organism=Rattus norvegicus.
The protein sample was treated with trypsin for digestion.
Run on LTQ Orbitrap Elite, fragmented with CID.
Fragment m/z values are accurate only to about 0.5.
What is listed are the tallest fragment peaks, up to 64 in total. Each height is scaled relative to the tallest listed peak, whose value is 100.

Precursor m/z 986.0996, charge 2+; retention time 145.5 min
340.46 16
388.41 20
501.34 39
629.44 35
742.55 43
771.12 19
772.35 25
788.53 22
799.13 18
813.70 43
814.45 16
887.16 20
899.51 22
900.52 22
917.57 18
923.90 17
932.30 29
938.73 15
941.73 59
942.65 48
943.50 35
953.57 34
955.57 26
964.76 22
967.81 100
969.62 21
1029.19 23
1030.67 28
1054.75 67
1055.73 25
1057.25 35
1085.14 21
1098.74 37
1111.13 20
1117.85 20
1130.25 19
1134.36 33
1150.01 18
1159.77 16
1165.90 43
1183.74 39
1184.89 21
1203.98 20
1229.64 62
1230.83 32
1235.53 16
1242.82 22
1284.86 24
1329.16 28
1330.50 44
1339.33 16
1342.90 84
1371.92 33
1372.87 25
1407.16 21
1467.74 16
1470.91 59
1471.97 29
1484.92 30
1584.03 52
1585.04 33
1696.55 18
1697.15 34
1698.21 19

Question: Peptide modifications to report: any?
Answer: The answer is no.

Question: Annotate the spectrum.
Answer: 388.41 = y3+ +LQK | 501.34 = y4+ +I | 629.44 = y5+ +Q | 742.55 = y6+ +L | 813.70 = y7+ +A | 941.73 = y8+ +Q | 1054.75 = y9+ +L | 1183.74 = y10+ +E | 1284.86 = y11+ +T | 1371.92 = y12+ +S | 1484.92 = y13+ +L | 340.46 = b3+ +LLL | 788.53 = b7+ | 917.57 = b8+ +E | 1030.67 = b9+ +L | 1229.64 = b11+ +QA | 1342.90 = b12+ +L | 1470.91 = b13+ +Q | 1584.03 = b14+ +I | 1697.15 = b15+ +L | 899.51 = b8-H2O+ | 1055.73 = y9+ iso1 | 1184.89 = y10+ iso1 | 1230.83 = b11+ iso1 | 1372.87 = y12+ iso1 | 1471.97 = b13+ iso1 | 1585.04 = b14+ iso1 | 1698.21 = b15+ iso1

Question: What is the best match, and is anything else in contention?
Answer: LLLFLSTELQALQILQK
How sure: firm, 99%

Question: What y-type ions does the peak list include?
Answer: y3, y4, y5, y6, y7, y8, y9, y10, y11, y12 and y13.

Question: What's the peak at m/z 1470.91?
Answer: Ion: b13+. m/z: 1470.91. Corresponds to the first 13 residues (LLLFLSTELQALQ), charge 1+.

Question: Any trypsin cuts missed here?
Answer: Zero missed sites.

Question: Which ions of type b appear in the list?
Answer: b3, b7, b8, b9, b11, b12, b13, b14 and b15.